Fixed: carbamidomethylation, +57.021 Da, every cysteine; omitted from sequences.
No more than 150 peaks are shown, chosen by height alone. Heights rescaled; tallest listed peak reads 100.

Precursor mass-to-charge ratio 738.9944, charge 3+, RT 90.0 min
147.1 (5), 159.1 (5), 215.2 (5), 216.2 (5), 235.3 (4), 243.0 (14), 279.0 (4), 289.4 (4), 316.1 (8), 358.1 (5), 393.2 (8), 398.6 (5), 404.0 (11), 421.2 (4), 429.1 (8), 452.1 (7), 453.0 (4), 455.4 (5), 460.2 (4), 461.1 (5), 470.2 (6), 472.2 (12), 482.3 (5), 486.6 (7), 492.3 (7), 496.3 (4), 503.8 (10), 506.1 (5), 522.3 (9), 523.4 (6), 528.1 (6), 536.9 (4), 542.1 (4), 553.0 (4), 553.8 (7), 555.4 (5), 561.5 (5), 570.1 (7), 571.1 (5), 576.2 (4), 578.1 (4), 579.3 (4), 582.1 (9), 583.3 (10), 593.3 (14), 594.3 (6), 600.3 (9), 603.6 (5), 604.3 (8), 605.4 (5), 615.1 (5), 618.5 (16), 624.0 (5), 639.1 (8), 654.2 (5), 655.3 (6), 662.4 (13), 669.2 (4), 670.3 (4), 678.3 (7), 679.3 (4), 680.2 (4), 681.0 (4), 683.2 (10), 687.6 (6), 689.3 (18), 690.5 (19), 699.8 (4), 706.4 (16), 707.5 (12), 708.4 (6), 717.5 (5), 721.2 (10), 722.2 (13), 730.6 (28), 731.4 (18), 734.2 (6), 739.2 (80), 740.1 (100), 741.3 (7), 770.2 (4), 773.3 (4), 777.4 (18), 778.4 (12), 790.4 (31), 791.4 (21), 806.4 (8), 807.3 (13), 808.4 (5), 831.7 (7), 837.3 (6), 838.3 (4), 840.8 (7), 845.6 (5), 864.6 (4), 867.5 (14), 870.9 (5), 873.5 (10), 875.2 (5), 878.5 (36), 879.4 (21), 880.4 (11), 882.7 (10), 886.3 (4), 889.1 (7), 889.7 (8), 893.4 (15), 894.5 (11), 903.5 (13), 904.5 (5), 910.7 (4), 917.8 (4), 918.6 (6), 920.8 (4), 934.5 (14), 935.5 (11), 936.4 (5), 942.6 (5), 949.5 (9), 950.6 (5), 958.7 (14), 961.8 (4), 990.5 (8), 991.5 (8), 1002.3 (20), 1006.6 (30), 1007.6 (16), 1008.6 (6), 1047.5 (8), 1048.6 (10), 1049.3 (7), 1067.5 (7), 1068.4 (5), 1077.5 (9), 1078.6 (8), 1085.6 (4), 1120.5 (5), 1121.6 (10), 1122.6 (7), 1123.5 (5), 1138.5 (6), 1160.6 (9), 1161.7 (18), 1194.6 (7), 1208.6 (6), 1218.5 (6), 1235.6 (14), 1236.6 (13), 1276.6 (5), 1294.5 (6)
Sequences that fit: {"YAWASEEDDASSLTADNLEK": "near certain"}
Mods: none
Chemical formula: C94H139N23O39
Theoretical neutral mass: 2213.9601 Da
Bond coverage: 13 of 19
Protein's organism: Homo sapiens
Order taken from the database: Y1-A2, D16-E19
Matched peaks:
147.1: y1
618.5: y5
689.3: y6
790.4: y7
903.5: y8
990.5: y9
1077.5: y10
235.3: b2
421.2: b3
492.3: b4
579.3: b5
837.3: b7
1067.5: b9
1138.5: b10
393.2: a3
159.1: imm(W)
904.5: y8 M+1
1068.4: b9 M+1

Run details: Organism(s): Homo sapiens. The sample: strain: HEK293 Flp-In T-REx; material: centrosome-nucleus complexes; extract: streptavidin pull-down (BioID). The digestion used trypsin. The mass spectrometer used was Orbitrap Fusion, with CID as the fragmentation method. Low-resolution MS/MS; allow 0.5 m/z on fragment masses.